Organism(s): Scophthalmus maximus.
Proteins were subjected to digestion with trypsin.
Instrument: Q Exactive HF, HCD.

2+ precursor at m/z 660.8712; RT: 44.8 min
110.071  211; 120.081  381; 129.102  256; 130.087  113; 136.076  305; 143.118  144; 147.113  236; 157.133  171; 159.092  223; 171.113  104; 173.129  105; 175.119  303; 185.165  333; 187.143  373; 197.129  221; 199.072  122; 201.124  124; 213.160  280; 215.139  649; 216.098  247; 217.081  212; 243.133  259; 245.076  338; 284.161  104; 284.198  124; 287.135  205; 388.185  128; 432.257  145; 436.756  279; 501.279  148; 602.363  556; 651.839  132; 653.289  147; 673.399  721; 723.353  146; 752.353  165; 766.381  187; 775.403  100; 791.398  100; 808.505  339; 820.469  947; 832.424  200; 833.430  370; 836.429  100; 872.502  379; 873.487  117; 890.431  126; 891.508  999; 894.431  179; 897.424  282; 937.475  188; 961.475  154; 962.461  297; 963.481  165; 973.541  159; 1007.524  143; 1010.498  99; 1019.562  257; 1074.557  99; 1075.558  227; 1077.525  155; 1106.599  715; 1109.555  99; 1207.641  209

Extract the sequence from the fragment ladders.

Neutral precursor mass: 1319.728 Da, from m/z 660.8712 at charge 2+.

Starting from water plus a proton (19.018), the y series reads from the C-terminus:
y1 175.119: +156.101 = R
y? 432.257: +257.138 = maybe E + K, or R + T; order not shown
y? 602.363: +170.106 = maybe A + V, or G + L/I; order not shown
y? 673.399: +71.036 = A
y? 820.469: +147.070 = F
y? 891.508: +71.039 = A
y? 1019.562: +128.054 = Q
y? 1106.599: +87.037 = S
y? 1207.641: +101.042 = T
How far from the last y ion to MH+? 113.09 = L/I

Result: LTSQAFA<170.106><257.138>R, incomplete where a mass is shown. Mass does not tell L from I, so L stands for either.

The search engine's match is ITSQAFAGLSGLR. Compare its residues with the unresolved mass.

170.106: GL, 170.106 by calculation
257.138: SGL, 257.138 by calculation
Calculated mass 1319.720 Da; observed 1319.728 Da.

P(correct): 90%
Peak assignments: 175.119 [y1], 432.257 [y4], 602.363 [y6], 673.399 [y7], 820.469 [y8], 891.508 [y9], 1019.562 [y10], 1106.599 [y11], 1207.641 [y12], 215.139 [b2], 873.487 [y9-H2O], 501.279 [y10-H2O++], 197.129 [b2-H2O], 284.161 [b3-H2O], 187.143 [a2], 143.118 [int. GL-CO], 171.113 [int. GL], 173.129 [int. LS-CO], 201.124 [int. LS], 216.098 [int. SQ], 287.135 [int. SQA], 388.185 [int. TSQA], 120.081 [F immonium]